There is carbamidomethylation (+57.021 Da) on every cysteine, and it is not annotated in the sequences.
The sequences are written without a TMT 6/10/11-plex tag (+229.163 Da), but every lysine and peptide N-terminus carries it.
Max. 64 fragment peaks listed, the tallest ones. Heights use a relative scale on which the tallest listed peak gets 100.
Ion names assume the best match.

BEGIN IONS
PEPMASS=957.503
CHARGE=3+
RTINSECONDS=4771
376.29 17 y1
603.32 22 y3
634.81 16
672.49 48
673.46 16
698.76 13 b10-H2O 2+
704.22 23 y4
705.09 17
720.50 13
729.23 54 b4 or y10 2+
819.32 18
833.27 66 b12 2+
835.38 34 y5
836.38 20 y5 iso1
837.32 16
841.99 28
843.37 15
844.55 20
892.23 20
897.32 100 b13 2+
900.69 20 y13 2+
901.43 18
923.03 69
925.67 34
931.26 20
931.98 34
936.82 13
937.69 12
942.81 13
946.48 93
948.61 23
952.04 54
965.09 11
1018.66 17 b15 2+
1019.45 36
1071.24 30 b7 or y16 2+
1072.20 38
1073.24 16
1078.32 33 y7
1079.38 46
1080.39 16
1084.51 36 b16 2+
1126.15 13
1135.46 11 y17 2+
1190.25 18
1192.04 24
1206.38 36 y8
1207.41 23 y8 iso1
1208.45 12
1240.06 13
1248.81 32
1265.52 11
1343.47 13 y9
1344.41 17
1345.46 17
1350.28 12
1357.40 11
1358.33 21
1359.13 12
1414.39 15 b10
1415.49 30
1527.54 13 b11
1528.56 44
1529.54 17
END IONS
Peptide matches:
#1 LEEQLNDLTELHQNEMTNLK - 99%
Share of listed intensity explained: 36%; Bonds covered: 10 of 19; Neutral mass: 2869.487 Da

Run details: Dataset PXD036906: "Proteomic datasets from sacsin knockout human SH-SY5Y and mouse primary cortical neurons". Taxon: Mus musculus. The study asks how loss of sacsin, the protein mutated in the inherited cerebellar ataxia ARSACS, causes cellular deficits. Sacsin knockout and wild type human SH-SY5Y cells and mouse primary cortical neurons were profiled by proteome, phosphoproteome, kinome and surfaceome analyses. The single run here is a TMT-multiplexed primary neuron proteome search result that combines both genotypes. The peptides come from proteins digested with trypsin. Tandem mass spectra were obtained by CID. The fragment scans are low resolution (about ±0.5 m/z).